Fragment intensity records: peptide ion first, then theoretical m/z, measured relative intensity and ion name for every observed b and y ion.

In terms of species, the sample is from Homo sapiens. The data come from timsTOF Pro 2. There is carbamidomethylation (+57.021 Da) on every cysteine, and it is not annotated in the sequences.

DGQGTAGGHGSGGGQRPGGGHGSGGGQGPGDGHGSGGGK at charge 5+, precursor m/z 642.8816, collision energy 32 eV
301.11=59% = b3
328.66=97% = y8^2+
419.68=74% = b10^2+
462.23=75% = y6
463.21=100% = y11^2+
491.72=55% = y12^2+
555.75=84% = y13^2+
599.29=95% = y7
612.77=74% = y15^2+
641.28=66% = y16^2+
656.31=27% = y8
684.80=55% = y17^2+
771.34=60% = y9
781.32=33% = b9
828.36=92% = y10
838.34=49% = b10
893.39=73% = b21^2+
925.41=31% = y11
965.42=88% = b23^2+
982.43=51% = y12
1224.54=6% = y15
1281.56=6% = y16

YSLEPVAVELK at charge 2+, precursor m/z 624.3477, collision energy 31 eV
251.10=35% = b2
389.24=27% = y3
488.31=27% = y4
493.23=13% = b4
559.34=35% = y5
590.28=52% = b5
658.41=36% = y6
755.47=100% = y7
884.51=37% = y8
997.59=32% = y9
1084.62=39% = y10

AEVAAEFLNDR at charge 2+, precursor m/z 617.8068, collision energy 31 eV
371.19=54% = b4
404.19=100% = y3
517.27=67% = y4
664.34=73% = y5
793.38=89% = y6
864.42=49% = y7
935.46=89% = y8
1034.53=83% = y9

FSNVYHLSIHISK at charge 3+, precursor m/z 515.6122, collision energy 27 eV
347.23=23% = y3
467.78=23% = y8^2+
484.29=45% = y4
598.84=46% = y10^2+
599.80=25% = b10^2+
611.28=21% = b5
655.86=62% = y11^2+
684.40=19% = y6
699.38=100% = y12^2+
699.86=68% = b12^2+
797.49=35% = y7
934.55=52% = y8
1097.61=31% = y9

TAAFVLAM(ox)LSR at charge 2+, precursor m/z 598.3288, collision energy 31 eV
244.13=56% = b3
490.27=78% = b5
522.27=42% = y4
593.31=100% = y5
603.35=22% = b6
706.39=43% = y6
805.46=44% = y7
952.53=33% = y8
1023.57=44% = y9

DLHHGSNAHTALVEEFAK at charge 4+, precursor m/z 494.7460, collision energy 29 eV
365.22=93% = y3
366.18=74% = b3
381.17=100% = b7^2+
416.69=67% = b8^2+
485.22=49% = b9^2+
494.26=31% = y4
535.74=64% = b10^2+
560.26=6% = b5
571.26=75% = b11^2+
623.30=16% = y5
627.80=68% = b12^2+
677.34=53% = b13^2+
722.37=50% = y6
832.37=45% = b8
835.46=33% = y7
969.43=52% = b9